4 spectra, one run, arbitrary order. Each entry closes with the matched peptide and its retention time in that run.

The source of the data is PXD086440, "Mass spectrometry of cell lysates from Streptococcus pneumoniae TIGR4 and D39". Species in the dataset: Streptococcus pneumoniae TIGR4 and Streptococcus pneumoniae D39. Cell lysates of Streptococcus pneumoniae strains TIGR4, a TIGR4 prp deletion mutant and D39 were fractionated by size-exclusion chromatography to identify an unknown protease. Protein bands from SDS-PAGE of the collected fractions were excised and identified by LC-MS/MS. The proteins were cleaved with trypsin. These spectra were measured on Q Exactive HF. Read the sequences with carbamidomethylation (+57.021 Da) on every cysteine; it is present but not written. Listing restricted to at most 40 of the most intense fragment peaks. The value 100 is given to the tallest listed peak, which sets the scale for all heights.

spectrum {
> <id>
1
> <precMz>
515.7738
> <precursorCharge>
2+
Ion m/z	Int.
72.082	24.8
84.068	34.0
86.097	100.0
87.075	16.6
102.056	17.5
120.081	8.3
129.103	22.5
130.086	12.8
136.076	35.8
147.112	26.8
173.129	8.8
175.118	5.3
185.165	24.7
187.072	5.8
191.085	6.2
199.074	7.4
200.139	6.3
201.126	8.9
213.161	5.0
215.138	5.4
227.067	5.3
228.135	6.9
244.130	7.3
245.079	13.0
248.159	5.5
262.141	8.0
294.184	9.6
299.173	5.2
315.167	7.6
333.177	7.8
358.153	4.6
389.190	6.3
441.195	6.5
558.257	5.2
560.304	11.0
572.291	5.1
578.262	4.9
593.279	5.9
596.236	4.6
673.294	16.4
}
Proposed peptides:
- EDLINLADK (0.99)
Peak annotations: {"86.097": "imm. L/I", "147.112": "y(1)", "129.103": "y(1)-18", "102.056": "a(1)", "245.079": "b(2)", "130.086": "y(1)-17", "560.304": "y(5)", "262.141": "y(2)", "333.177": "y(3)", "315.167": "y(3)-18", "244.130": "y(2)-18", "228.135": "IN internal", "200.139": "IN-28 internal", "187.072": "AD internal", "227.067": "b(2)-18", "299.173": "NLA internal"}
Elution time: 60.0 minutes

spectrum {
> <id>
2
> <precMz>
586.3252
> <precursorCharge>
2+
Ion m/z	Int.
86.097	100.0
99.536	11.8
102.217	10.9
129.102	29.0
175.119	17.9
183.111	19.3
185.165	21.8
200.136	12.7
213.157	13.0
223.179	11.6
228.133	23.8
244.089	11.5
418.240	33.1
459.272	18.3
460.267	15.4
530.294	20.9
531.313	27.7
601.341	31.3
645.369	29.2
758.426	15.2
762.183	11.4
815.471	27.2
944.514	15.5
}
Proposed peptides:
- INEGLNIGSVR (0.99)
Peak annotations: {"86.097": "imm. L/I", "418.240": "y(4)", "645.369": "y(6)", "815.471": "y(8)", "228.133": "b(2)", "175.119": "y(1)", "944.514": "y(9)", "200.136": "a(2)"}
Elution time: 57.9 minutes

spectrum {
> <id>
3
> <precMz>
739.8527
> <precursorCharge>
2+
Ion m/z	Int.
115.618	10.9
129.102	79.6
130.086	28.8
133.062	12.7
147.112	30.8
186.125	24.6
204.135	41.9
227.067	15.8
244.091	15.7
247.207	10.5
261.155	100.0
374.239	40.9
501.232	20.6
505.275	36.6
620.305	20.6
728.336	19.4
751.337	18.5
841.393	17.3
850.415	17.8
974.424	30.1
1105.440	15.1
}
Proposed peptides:
- KGEADQVMDMLGGK (0.99)
Peak annotations: {"261.155": "y(3)", "129.102": "y(1)-18", "204.135": "y(2)", "374.239": "y(4)", "505.275": "y(5)", "147.112": "y(1)", "974.424": "b(9)", "130.086": "y(1)-17", "186.125": "b(2)", "620.305": "y(6)", "501.232": "b(5)", "751.337": "y(7)", "850.415": "y(8)", "841.393": "b(8)-18", "244.091": "DQ internal"}
Elution time: 67.0 minutes

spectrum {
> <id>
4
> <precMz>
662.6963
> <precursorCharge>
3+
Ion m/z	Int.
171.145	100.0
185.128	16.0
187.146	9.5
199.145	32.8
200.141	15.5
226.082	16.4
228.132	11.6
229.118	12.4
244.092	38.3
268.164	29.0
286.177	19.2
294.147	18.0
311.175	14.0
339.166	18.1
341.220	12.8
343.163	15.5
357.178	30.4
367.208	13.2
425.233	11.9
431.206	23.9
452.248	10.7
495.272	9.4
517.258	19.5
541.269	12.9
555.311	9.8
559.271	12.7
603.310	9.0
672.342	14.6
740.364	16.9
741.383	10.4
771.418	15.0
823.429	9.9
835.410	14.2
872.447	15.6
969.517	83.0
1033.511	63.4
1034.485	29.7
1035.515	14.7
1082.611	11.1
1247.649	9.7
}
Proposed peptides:
- VVENLLATLPTYLQHM[+15.9949]K (0.99)
Peak annotations: {"969.517": "y(8)-64", "1033.511": "y(8)", "199.145": "b(2)", "357.178": "ENL internal", "268.164": "LAT-18 internal", "431.206": "y(3)", "517.258": "y(8)(2+)", "286.177": "LAT internal", "339.166": "ENL-18 internal", "294.147": "y(2)", "740.364": "PTYLQH internal", "343.163": "VEN internal", "672.342": "y(5)", "835.410": "y(6)", "367.208": "y(3)-64", "341.220": "NLL internal", "559.271": "y(4)", "555.311": "b(5)", "1247.649": "y(10)", "603.310": "PTYLQ internal"}
Elution time: 84.2 minutes